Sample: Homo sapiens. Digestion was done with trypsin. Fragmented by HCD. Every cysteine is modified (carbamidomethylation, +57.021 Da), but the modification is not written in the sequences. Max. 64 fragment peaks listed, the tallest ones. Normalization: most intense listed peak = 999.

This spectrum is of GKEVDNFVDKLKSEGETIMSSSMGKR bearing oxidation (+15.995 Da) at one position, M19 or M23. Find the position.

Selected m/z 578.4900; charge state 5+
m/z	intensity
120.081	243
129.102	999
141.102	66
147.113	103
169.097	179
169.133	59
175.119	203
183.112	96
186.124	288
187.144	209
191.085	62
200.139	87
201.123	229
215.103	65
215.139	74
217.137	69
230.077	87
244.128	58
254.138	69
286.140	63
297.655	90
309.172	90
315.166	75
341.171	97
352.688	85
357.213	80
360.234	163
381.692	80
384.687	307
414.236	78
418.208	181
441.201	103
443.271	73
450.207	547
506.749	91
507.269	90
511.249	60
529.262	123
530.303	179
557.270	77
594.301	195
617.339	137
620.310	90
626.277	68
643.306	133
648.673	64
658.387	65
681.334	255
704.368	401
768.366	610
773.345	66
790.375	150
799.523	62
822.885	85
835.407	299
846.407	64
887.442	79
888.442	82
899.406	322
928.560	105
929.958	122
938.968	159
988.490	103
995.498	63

y7^2 at 384.687, y6 at 681.334 and y7 at 768.366 can be explained by M23 but not by M19. The location is M23: GKEVDNFVDKLKSEGETIMSSSM[Oxidation]GKR.

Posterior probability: 0.99
Annotated peaks: 768.366 -> y7, 450.207 -> y8^2, 704.368 -> y7-64, 899.406 -> y8, 384.687 -> y7^2, 835.407 -> y8-64, 186.124 -> b2, 681.334 -> y6, 120.081 -> F immonium, 187.144 -> int(TI-28), 175.119 -> y1, 594.301 -> y5, 418.208 -> y8-64^2, 530.303 -> y5-64, 169.097 -> b2-17, 360.234 -> y3, 938.968 -> b17^2, 790.375 -> b7, 617.339 -> y6-64, 643.306 -> b6, 529.262 -> b5, 929.958 -> b17-18^2, 441.201 -> y8-18^2, 341.171 -> y6^2, 506.749 -> y9^2, 297.655 -> y5^2, 309.172 -> y6-64^2, 507.269 -> y4, 230.077 -> int(DN), 352.688 -> y7-64^2, 888.442 -> b16^2, 357.213 -> int(KEV), 414.236 -> b4, 557.270 -> y10^2, 315.166 -> b3, 215.139 -> int(TI), 443.271 -> y4-64, 254.138 -> y4^2, 626.277 -> b6-17, 773.345 -> b7-17, 215.103 -> int(VD), 511.249 -> b5-18, 244.128 -> int(DK)